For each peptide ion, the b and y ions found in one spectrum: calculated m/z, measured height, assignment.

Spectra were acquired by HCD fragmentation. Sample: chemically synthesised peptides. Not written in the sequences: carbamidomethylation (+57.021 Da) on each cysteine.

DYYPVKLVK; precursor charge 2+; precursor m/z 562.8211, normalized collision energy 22
(683.481) 100 y6 / (279.098) 54 b2 / (423.776) 53 y7²⁺ / (846.545) 28 y7 / (505.308) 26 y8²⁺ / (442.161) 17 b3 /
(147.113) 13 y1 / (978.529) 11 b8 / (342.244) 5 y6²⁺ / (879.461) 4 b7 / (246.181) 3 y2 / (359.265) 2 y3 /
(487.360) 2 y4 / (586.429) 2 y5

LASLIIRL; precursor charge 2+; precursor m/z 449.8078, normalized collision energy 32
(714.487) 100 y6 / (514.371) 48 y4 / (785.524) 42 y7 / (185.128) 28 b2 / (401.287) 27 y3 / (627.455) 18 y5 /
(272.160) 9 b3 / (288.203) 8 y2 / (767.514) 8 b7 / (384.261) 6 b7²⁺ / (385.245) 3 b4 / (132.102) 2 y1 /
(257.689) 1 y4²⁺

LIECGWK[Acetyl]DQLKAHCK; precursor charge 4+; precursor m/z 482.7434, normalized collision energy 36
(585.308) 100 y9²⁺ / (307.143) 77 y2 / (500.256) 50 y8²⁺ / (515.240) 49 y4 / (643.334) 43 y5 / (444.202) 41 y3 /
(227.175) 35 b2 / (706.859) 33 y11²⁺ / (999.504) 31 y8 / (707.363) 26 b11²⁺ / (756.419) 26 y6 / (147.113) 22 y1 /
(678.348) 15 y10²⁺ / (884.477) 13 y7 / (516.249) 11 b4 / (786.874) 10 y12²⁺ / (1169.609) 10 y9 / (442.742) 7 y7²⁺ /
(356.218) 6 b3 / (322.171) 3 y5²⁺ / (378.713) 3 y6²⁺ / (759.349) 2 b6 / (851.395) 2 y13²⁺